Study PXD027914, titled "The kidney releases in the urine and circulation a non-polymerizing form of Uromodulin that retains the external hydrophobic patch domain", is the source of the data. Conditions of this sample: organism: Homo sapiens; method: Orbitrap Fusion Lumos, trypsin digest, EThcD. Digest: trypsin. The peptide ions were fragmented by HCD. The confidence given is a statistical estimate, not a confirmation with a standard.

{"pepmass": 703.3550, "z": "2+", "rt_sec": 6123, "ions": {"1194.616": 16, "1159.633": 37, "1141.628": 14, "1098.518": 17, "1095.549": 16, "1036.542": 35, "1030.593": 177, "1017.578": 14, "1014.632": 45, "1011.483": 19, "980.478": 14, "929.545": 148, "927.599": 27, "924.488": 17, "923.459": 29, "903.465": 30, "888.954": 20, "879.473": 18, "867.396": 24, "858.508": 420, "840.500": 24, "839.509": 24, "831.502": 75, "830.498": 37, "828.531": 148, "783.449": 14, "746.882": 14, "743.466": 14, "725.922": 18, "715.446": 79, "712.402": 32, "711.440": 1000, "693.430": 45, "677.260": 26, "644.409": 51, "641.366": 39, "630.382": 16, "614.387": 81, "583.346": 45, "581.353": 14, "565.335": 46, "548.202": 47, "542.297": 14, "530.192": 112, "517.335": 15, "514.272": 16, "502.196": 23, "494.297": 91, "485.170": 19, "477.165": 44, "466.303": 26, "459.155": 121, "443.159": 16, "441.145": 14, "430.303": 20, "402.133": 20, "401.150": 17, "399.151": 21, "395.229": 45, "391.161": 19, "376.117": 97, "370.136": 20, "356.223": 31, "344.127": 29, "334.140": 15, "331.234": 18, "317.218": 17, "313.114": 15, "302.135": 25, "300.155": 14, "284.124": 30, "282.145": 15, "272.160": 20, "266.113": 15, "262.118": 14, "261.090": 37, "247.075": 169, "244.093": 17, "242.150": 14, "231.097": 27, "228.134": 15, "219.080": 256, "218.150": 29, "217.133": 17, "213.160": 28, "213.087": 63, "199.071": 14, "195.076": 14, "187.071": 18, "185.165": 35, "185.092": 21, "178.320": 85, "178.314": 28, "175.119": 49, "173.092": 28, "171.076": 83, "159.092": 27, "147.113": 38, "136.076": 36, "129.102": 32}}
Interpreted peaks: 129.102 y1-H2O | 147.113 y1 | 173.092 int TA | 185.092 int PS | 185.165 int LV-CO | 213.087 int ET-H2O | 213.160 int LV | 218.150 y2 | 219.080 a2 | 231.097 int ET | 247.075 b2 | 261.090 int ME | 282.145 int PPS | 284.124 int ETA-H2O | 302.135 int ETA | 317.218 y3 | 356.223 y7++ | 376.117 b3 | 395.229 int PPSL | 430.303 y4 | 459.155 b4-H2O | 477.165 b4 | 494.297 int PPSLV | 517.335 y5 | 530.192 b5-H2O | 548.202 b5 | 565.335 int PPSLVA | 614.387 y6 | 677.260 b6-H2O | 693.430 y7-H2O | 711.440 y7 | 840.500 y8-H2O | 858.508 y8 | 929.545 y9 | 1030.593 y10 | 1141.628 y11-H2O | 1159.633 y11
Leading candidate: DMETAFPPSLVAK
Confidence: 0.99
Mods: none
Formula: C63H100N14O20S
Intensity explained: 67%
Cleavages seen: 11 of 12
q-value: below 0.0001
Likely also present: ESNGWSLAEVALK, charge 2, m/z 702.36; its peaks: 331.234 y3 | 630.382 y6 | 743.466 y7 | 830.498 y8